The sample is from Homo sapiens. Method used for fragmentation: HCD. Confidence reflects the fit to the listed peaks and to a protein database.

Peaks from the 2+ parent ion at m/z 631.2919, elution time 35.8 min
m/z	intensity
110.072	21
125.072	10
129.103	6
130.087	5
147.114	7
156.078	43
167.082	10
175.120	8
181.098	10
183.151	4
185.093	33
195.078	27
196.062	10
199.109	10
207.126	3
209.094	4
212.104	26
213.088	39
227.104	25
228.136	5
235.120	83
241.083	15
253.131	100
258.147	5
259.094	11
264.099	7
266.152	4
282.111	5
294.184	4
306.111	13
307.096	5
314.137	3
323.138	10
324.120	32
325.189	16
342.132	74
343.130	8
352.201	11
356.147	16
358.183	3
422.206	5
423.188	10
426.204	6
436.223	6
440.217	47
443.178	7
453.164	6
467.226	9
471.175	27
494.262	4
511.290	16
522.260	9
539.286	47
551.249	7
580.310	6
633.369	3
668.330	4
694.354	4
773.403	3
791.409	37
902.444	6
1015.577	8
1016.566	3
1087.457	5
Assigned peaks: 156.078 [y1 +H] | 253.131 [y2 +P] | 352.201 [y3 +V] | 467.226 [y4 +D] | 580.310 [y5 +L] | 694.354 [y6 +N] | 791.409 [y7 +P] | 213.088 [b2 +DP] | 342.132 [b3 +E] | 471.175 [b4 +E] | 235.120 [y2-H2O] | 773.403 [y7-H2O] | 902.444 [y8-H2O] | 195.078 [b2-H2O] | 324.120 [b3-H2O] | 453.164 [b4-H2O] | 185.093 [a2] | 314.137 [a3] | 443.178 [a4] | 199.109 [int PE-CO] | 209.094 [int PE-H2O] | 212.104 [int PN] | 227.104 [int PE] | 228.136 [int NL] | 241.083 [int EE-H2O] | 259.094 [int EE] | 325.189 [int PNL] | 356.147 [int PEE] | 440.217 [int PNLD] | 539.286 [int PNLDV] | 110.072 [immonium H]
Potential peptides:
1) DPEEPNLDVPH 99%
Mods: none
Molecular formula: C54H80N14O21
Monoisotopic mass: 1260.5622 Da
Precursor error: +5.5 ppm
Intensity explained: 78%
Order not shown by the fragments: D1-P2